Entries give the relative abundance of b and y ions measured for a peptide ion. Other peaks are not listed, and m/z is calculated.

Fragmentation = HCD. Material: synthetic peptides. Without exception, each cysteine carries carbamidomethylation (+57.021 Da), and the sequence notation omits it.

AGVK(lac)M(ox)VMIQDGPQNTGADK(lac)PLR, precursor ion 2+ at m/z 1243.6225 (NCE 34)
175.119 53 y(1)
228.134 20 b(3)
385.256 29 y(3)
428.250 19 b(4)
585.372 77 y(4)
700.399 9 y(5)
805.395 24 b(7)
828.457 25 y(7)
918.479 9 b(8)
929.505 18 y(8)
1043.548 14 y(9)
1268.659 33 y(11)
1325.681 100 y(12)
1440.708 46 y(13)
1568.766 41 y(14)
1681.850 36 y(15)
1812.891 29 y(16)
1911.959 8 y(17)

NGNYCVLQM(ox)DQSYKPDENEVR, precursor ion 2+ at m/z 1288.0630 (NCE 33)
175.119 20 y(1)
274.187 18 y(2)
286.115 13 b(3)
449.178 12 b(4)
517.273 8 y(4)
646.315 30 y(5)
858.395 100 y(7)
986.490 23 y(8)
1149.553 13 y(9)
1236.585 19 y(10)
1364.644 15 y(11)

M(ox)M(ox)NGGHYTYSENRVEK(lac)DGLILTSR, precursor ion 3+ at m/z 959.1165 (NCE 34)
175.119 86 y(1)
759.472 100 y(7)
976.508 51 y(16)²⁺
1027.032 73 y(17)²⁺
1074.615 20 y(9)
1108.563 73 y(18)²⁺

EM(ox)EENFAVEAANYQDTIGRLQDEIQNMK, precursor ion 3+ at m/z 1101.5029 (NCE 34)
147.113 85 y(1)
277.085 89 b(2)
278.153 88 y(2)
392.196 80 y(3)
406.128 62 b(3)
520.255 45 y(4)
633.339 50 y(5)
762.381 54 y(6)
877.408 42 y(7)
1069.021 40 y(18)²⁺
1118.551 38 y(9)
1169.061 84 y(20)²⁺
1218.595 50 y(21)²⁺
1254.113 100 y(22)²⁺
1545.805 36 y(13)

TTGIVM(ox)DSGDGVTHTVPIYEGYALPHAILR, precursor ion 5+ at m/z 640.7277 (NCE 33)
175.119 6 y(1)
203.103 14 b(2)
260.124 3 b(3)
288.203 4 y(2)
305.195 10 y(5)²⁺
351.878 1 y(9)³⁺
353.722 31 y(6)²⁺
373.208 2 b(4)
401.287 3 y(3)
410.264 5 y(7)²⁺
445.782 5 y(8)²⁺
468.254 1 y(12)³⁺
472.277 1 b(5)
472.324 11 y(4)
527.314 3 y(9)²⁺
538.300 4 y(14)³⁺
555.825 14 y(10)²⁺
609.383 7 y(5)
619.312 14 b(6)
620.346 7 y(11)²⁺
701.878 10 y(12)²⁺
706.436 100 y(6)
794.370 5 b(16)²⁺
806.946 15 y(14)²⁺
819.520 14 y(7)
856.480 3 y(15)²⁺
890.557 18 y(8)
1053.620 4 y(9)
1110.642 13 y(10)
1239.684 7 y(11)
1402.748 7 y(12)
1612.885 2 y(14)

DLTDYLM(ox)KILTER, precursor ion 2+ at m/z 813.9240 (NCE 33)
175.119 100 y(1)
229.118 20 b(2)
304.162 9 y(2)
330.166 10 b(3)
405.209 16 y(3)
445.193 10 b(4)
518.293 16 y(4)
608.256 7 b(5)
631.377 11 y(5)
649.345 6 y(10)²⁺
699.869 8 y(11)²⁺
906.508 11 y(7)
1019.592 11 y(8)
1398.730 11 y(11)

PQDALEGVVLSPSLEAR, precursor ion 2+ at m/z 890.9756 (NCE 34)
175.119 14 y(1)
226.119 35 b(2)
246.156 18 y(2)
341.146 62 b(3)
375.199 3 y(3)
412.183 59 b(4)
525.267 20 b(5)
575.315 3 y(5)
654.309 10 b(6)
672.367 31 y(6)
711.331 8 b(7)
759.400 40 y(7)
810.399 10 b(8)
872.484 52 y(8)
909.468 6 b(9)
971.552 77 y(9)
1070.620 22 y(10)
1127.642 100 y(11)
1256.684 83 y(12)
1369.769 32 y(13)
1440.806 19 y(14)
1555.833 37 y(15)
1683.891 2 y(16)